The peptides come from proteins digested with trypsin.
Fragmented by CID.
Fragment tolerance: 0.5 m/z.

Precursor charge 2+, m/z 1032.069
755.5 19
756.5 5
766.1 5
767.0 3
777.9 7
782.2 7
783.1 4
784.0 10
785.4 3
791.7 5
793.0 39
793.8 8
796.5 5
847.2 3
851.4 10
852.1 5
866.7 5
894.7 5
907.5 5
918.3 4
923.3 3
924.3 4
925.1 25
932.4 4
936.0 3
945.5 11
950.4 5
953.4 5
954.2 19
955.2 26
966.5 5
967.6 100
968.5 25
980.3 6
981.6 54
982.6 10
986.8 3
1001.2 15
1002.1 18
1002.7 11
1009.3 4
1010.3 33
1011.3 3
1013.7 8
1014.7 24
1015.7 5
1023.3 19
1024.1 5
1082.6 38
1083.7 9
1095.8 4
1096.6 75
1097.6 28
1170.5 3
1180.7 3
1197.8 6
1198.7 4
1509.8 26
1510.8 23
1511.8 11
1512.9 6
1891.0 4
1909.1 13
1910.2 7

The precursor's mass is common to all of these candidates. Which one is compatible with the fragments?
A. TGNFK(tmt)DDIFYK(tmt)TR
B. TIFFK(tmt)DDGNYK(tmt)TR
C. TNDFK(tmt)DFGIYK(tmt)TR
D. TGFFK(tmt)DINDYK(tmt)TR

The peptide is TIFFK(tmt)DDGNYK(tmt)TR (B). Matched b and y fragment ions: 6 for A, 12 for B, 10 for C and 6 for D.

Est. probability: 99%
Ions assigned: y4 = 796.5 | y6 +GN = 967.6 | y7 +D = 1082.6 | y8 +D = 1197.8 | y10++ +FK(tmt) = 851.4 | y11++ +F = 925.1 | b5 = 866.7 | b6 +D = 981.6 | b7 +D = 1096.6 | y8-NH3 = 1180.7 | prec-H2O++ = 1023.3 | y6 isotope = 968.5 | b6 isotope = 982.6 | y7 isotope = 1083.7 | b7 isotope = 1097.6 | y8 isotope = 1198.7